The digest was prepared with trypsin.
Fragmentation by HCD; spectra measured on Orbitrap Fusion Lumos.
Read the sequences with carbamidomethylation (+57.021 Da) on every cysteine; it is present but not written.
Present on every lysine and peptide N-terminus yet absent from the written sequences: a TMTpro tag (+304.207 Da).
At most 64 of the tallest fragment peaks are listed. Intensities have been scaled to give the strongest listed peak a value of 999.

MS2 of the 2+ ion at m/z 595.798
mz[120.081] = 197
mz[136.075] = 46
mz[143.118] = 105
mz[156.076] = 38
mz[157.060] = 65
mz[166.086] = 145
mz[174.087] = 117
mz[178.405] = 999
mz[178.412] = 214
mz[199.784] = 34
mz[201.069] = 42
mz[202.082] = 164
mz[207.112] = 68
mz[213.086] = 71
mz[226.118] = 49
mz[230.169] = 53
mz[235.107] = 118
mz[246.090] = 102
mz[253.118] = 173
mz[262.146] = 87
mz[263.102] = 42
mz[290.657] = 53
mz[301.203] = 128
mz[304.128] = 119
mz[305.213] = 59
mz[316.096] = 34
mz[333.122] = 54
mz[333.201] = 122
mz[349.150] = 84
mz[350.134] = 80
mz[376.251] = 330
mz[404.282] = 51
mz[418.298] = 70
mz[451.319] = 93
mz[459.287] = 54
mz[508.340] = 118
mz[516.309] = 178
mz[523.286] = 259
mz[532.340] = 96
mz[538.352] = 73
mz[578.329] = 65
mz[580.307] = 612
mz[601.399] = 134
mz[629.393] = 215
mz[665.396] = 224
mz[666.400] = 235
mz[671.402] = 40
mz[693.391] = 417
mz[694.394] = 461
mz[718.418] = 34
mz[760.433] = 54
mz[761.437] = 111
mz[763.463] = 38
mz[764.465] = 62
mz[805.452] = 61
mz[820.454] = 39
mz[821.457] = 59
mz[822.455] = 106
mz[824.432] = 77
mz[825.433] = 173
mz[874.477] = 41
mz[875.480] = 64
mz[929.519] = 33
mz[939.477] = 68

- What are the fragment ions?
  166.09  y1
253.12  y2
376.25  b1
523.29  b2
580.31  b3
693.39  b4
824.43  b5
235.11  y2-H2O
349.15  y3-H2O
350.13  y3-NH3
459.29  b2-CH4SO
516.31  b3-CH4SO
629.39  b4-CH4SO
760.43  b5-CH4SO
874.48  b6-CH4SO
665.40  a4
333.12  internal MNS
120.08  imm(F)
305.21  cleaved tag

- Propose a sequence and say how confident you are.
  * AM[Oxidation]GIMNSF 99%

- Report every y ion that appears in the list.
  y1 and y2.

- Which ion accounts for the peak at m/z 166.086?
  At m/z 166.086 the ion is y1, which denotes the last residue (F), charge 1+.

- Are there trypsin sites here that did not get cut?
  No missed sites.

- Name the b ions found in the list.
  b1, b2, b3, b4 and b5.